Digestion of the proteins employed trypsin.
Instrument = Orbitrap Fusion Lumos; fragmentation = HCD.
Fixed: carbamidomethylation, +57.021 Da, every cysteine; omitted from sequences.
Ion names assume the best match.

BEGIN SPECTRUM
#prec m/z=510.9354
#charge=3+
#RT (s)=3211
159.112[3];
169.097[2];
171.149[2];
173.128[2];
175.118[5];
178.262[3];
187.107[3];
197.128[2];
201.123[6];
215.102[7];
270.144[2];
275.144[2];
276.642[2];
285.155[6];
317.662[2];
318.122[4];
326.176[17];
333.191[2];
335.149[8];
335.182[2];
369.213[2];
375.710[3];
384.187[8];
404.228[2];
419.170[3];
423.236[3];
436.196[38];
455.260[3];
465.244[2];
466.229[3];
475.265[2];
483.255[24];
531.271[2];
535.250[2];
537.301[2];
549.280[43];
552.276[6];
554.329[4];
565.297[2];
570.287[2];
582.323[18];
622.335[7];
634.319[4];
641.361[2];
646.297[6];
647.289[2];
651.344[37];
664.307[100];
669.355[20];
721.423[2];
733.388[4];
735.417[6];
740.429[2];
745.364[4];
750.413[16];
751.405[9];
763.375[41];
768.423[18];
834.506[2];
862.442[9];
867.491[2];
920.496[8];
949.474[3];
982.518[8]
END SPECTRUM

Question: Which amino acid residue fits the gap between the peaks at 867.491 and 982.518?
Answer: Taking the difference yields 115.027, in agreement with aspartate (D), residue mass 115.027.

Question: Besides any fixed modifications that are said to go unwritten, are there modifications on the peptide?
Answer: Nope.

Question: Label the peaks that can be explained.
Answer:
- 175.118: y(1)
- 335.149: y(2)
- 436.196: y(3)
- 549.280: y(4)
- 275.144: y(4) 2+
- 664.307: y(5)
- 763.375: y(6)
- 862.442: y(7)
- 949.474: y(8)
- 197.128: b(2)
- 369.213: b(4)
- 483.255: b(5)
- 582.323: b(6)
- 669.355: b(7)
- 768.423: b(8)
- 867.491: b(9)
- 982.518: b(10)
- 318.122: y(2)-NH3
- 419.170: y(3)-NH3
- 531.271: y(4)-H2O
- 646.297: y(5)-H2O
- 745.364: y(6)-H2O
- 465.244: b(5)-H2O
- 466.229: b(5)-NH3
- 565.297: b(6)-NH3
- 651.344: b(7)-H2O
- 750.413: b(8)-H2O
- 455.260: a(5)
- 554.329: a(6)
- 641.361: a(7)
- 740.429: a(8)
- 159.112: int VS-CO
- 169.097: int VS-H2O
- 187.107: int VS
- 215.102: int VD
- 270.144: int PTA
- 384.187: int PTAN
- 570.287: int PTANVS

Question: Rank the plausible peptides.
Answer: VPTANVSVVDLTCR
Certainty: 98%
Likely interfering peptide: VGQLFAAWK/2 at m/z 510.29, with b(3) 285.155, y(2) 333.191, y(3) 404.228, y(4) 475.265, y(5) 622.335, y(6) 735.417, y(8) 920.496